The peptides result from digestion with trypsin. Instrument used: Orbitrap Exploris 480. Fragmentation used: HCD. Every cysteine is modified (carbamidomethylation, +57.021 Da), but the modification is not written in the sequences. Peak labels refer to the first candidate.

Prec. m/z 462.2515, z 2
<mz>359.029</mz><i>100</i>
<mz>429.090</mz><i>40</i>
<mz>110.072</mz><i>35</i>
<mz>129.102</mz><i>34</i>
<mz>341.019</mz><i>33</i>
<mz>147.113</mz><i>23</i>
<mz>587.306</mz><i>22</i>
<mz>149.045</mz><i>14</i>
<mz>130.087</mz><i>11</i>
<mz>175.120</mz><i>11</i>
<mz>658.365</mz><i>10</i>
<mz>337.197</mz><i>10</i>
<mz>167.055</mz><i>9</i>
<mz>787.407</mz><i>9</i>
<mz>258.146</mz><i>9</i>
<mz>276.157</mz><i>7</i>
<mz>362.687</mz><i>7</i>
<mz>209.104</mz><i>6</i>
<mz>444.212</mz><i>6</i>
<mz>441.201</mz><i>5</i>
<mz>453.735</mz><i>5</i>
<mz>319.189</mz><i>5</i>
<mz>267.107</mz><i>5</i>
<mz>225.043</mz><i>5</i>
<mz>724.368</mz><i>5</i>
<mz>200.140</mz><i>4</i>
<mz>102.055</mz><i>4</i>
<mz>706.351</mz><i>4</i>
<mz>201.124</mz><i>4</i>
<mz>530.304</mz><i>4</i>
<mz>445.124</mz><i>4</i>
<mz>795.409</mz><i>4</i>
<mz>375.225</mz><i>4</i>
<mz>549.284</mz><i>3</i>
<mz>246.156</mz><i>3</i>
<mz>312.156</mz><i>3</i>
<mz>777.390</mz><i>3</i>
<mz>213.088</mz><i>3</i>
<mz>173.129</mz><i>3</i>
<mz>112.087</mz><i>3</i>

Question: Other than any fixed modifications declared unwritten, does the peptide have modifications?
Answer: Nope.

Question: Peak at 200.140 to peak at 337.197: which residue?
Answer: gap=137.057; residue=histidine (H); residue mass=137.059

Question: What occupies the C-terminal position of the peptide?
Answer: Lysine [K].

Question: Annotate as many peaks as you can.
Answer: 147.113: y1 +K, 276.157: y2 +E, 375.225: y3 +V, 587.306: y5 +PD, 724.368: y6 +H, 362.687: y6++, 795.409: y7 +A, 200.140: b2 +KA, 337.197: b3 +H, 549.284: b5 +PD, 777.390: b7 +VE, 129.102: y1-H2O, 130.087: y1-NH3, 258.146: y2-H2O, 706.351: y6-H2O, 319.189: b3-H2O, 453.735: parent-NH3++, 312.156: int(PDV), 441.201: int(PDVE), 102.055: immonium E, 110.072: immonium H

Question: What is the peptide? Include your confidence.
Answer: KAHPDVEK
Confidence: near certain
Also possible: none found

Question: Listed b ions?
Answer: b2, b3, b5 and b7.

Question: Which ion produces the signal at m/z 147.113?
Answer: The peak at m/z 147.113 comes from y1, that is, the last residue (K), charge 1+.

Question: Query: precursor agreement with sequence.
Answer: Using the theoretical m/z of 462.2509, one obtains an error of +1.3 ppm.